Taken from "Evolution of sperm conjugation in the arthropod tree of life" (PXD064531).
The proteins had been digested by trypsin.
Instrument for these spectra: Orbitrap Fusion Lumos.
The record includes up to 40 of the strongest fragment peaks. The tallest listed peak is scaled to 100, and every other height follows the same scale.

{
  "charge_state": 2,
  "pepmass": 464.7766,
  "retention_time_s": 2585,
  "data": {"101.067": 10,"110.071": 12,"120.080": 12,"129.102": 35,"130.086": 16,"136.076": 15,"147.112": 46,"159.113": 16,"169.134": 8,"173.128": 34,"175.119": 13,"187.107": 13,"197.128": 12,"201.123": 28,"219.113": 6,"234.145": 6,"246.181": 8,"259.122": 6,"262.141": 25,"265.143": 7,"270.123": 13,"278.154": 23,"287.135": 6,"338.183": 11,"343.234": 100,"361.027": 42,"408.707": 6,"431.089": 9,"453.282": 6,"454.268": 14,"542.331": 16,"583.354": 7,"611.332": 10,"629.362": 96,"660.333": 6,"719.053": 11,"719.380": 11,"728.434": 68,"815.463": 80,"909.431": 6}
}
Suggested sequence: LSVSAQPVK 99%
Modified residues: none; Chemical formula: C41H73N11O13; Calculated mass: 927.5389 Da; Precursor error: -0.3 ppm; Matched intensity: 69%; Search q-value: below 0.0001; From protein: Dolichyl-diphosphooligosaccharide--protein glycosyltransferase subunit 2 (g.35826, A0A1B6F6Z7); Residues: 22-30; Observed mass: 927.539 Da
Ion assignments: 129.102: y1-H2O, 130.086: y1-NH3, 147.112: y1, 159.113: int. SV-CO, 169.134: int. PV-CO, 173.128: a2, 187.107: int. SV, 197.128: int. PV, 201.123: b2, 246.181: y2, 287.135: int. SAQ, 343.234: y3, 453.282: y4-H2O, 454.268: y4-NH3, 542.331: y5, 629.362: y6, 728.434: y7, 815.463: y8